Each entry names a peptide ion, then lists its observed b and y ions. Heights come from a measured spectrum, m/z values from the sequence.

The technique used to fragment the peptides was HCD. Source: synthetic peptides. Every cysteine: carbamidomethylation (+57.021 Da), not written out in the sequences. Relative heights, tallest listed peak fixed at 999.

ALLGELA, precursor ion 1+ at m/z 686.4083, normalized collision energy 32
<peaks>
(185.128;999) (b(2))
(203.139;548) (y(2))
(298.213;451) (b(3))
(355.234;463) (b(4))
(389.203;158) (y(4))
(484.277;950) (b(5))
(502.287;134) (y(5))
(597.361;122) (b(6))
</peaks>

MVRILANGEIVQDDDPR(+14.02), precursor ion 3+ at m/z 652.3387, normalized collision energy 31
<peaks>
(189.135;50) (y(1))
(286.187;999) (y(2))
(380.167;30) (y(6)^2)
(399.736;10) (b(7)^2)
(401.214;30) (y(3))
(428.247;50) (b(8)^2)
(429.701;10) (y(7)^2)
(492.768;80) (b(9)^2)
(500.301;10) (b(4))
(516.241;40) (y(4))
(613.385;70) (b(5))
(631.268;140) (y(5))
(684.423;50) (b(6))
(759.327;320) (y(6))
(798.465;60) (b(7))
(855.487;100) (b(8))
(858.395;190) (y(7))
(971.479;50) (y(8))
(984.530;639) (b(9))
(1097.614;250) (b(10))
(1196.682;60) (b(11))
</peaks>

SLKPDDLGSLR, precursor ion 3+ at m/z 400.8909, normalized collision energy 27
<peaks>
(175.119;80) (y(1))
(188.121;20) (y(3)^2)
(201.123;80) (b(2))
(216.632;20) (y(4)^2)
(273.174;10) (y(5)^2)
(288.203;70) (y(2))
(328.666;50) (b(6)^2)
(329.218;30) (b(3))
(375.235;130) (y(3))
(432.257;999) (y(4))
(436.727;20) (y(8)^2)
(500.775;150) (y(9)^2)
(541.298;40) (b(5))
(545.341;50) (y(5))
(656.325;549) (b(6))
(660.367;20) (y(6))
(769.409;10) (b(7))
(775.394;10) (y(7))
(872.447;50) (y(8))
</peaks>

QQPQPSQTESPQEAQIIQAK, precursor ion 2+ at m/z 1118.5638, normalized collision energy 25
<peaks>
(218.150;20) (y(2))
(257.124;60) (b(2))
(346.208;60) (y(3))
(354.177;30) (b(3))
(459.293;70) (y(4))
(482.236;60) (b(4))
(572.377;30) (y(5))
(700.435;30) (y(6))
(771.472;30) (y(7))
(794.379;20) (b(7))
(877.950;290) (y(16)^2)
(900.515;20) (y(8))
(990.505;999) (y(18)^2)
(1024.469;20) (b(9))
(1111.501;20) (b(10))
(1125.626;110) (y(10))
(1212.658;80) (y(11))
(1341.701;40) (y(12))
(1442.749;60) (y(13))
(1570.807;10) (y(14))
(1754.892;150) (y(16))
(1980.003;20) (y(18))
</peaks>

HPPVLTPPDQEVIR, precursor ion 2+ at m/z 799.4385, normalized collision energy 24
<peaks>
(175.119;20) (y(1))
(235.119;220) (b(2))
(431.240;10) (b(4))
(544.324;20) (b(5))
(644.373;60) (y(5))
(645.372;40) (b(6))
(682.383;30) (y(12)^2)
(730.909;999) (y(13)^2)
(953.505;110) (y(8))
(954.504;70) (b(9))
(1054.553;40) (y(9))
(1167.637;20) (y(10))
(1266.705;20) (y(11))
(1363.758;160) (y(12))
(1460.811;10) (y(13))
</peaks>

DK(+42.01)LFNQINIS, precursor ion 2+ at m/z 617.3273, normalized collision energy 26
<peaks>
(106.050;20) (y(1))
(219.134;270) (y(2))
(286.140;430) (b(2))
(333.177;100) (y(3))
(394.701;270) (b(6)^2)
(399.224;470) (b(3))
(446.261;20) (y(4))
(451.243;300) (b(7)^2)
(508.264;90) (b(8)^2)
(546.292;170) (b(4))
(564.806;100) (b(9)^2)
(660.335;170) (b(5))
(788.394;999) (b(6))
(901.478;390) (b(7))
(1015.521;410) (b(8))
</peaks>

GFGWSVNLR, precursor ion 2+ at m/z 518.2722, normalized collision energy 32
<peaks>
(175.119;70) (y(1))
(205.097;190) (b(2))
(262.119;80) (b(3))
(288.203;30) (y(2))
(387.716;30) (y(6)^2)
(402.246;100) (y(3))
(448.198;20) (b(4))
(501.314;160) (y(4))
(588.346;999) (y(5))
(774.426;200) (y(6))
(831.447;839) (y(7))
</peaks>